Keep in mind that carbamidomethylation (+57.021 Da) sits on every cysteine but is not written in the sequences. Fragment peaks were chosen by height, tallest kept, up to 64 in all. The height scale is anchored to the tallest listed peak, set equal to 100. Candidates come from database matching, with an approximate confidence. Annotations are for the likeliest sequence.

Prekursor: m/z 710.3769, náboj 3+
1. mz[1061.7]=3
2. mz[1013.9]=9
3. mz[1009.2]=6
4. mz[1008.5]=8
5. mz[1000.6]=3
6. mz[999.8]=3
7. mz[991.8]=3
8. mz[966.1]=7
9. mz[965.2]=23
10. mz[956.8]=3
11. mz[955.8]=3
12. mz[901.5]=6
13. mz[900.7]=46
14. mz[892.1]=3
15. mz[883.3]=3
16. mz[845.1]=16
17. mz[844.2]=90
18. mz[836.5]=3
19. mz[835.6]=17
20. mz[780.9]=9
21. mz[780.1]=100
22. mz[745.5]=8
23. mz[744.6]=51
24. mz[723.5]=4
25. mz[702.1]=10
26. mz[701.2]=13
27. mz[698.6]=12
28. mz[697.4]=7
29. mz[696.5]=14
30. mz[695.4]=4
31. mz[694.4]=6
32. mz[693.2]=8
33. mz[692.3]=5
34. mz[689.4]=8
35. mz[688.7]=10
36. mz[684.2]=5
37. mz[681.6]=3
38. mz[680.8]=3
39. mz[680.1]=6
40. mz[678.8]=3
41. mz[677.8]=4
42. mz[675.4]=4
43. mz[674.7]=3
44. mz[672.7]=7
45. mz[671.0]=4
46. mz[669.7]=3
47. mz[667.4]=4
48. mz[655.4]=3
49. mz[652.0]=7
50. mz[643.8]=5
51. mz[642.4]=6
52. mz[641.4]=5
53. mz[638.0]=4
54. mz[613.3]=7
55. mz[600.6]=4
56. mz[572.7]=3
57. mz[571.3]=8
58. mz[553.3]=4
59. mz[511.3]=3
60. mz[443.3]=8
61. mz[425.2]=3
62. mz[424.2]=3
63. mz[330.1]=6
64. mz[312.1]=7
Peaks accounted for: y10 = 1061.7, y12^2 +QI = 652.0, y14^2 +AN = 744.6, y15^2 +A = 780.1, y16^2 +Q = 844.2, y17^2 +L = 900.7, y18^2 +E = 965.2, b3 +LSE = 330.1, b4 +L = 443.3, b5 +Q = 571.3, b6 +A = 642.4, b5-H2O = 553.3, b7-NH3 = 696.5, b7-NH3 isotope = 697.4
First choice: LSELQAANQIAATNAAQMRK (99%)
Formula: C88H153N29O30S
Precursor mass error: +1.4 ppm
Bonds covered: 7 of 19
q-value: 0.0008
Protein's organism: Bacillus subtilis

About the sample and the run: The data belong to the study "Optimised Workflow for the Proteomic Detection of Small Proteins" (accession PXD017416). Species: Bacillus subtilis subsp. subtilis str. 168. Experimental condition: strain: 168 trp+; material: cells; extract: Lys-C digest; method: LTQ Orbitrap Elite, CID. Fragmentation was carried out by CID. Expect fragment mass errors of up to 0.5 m/z.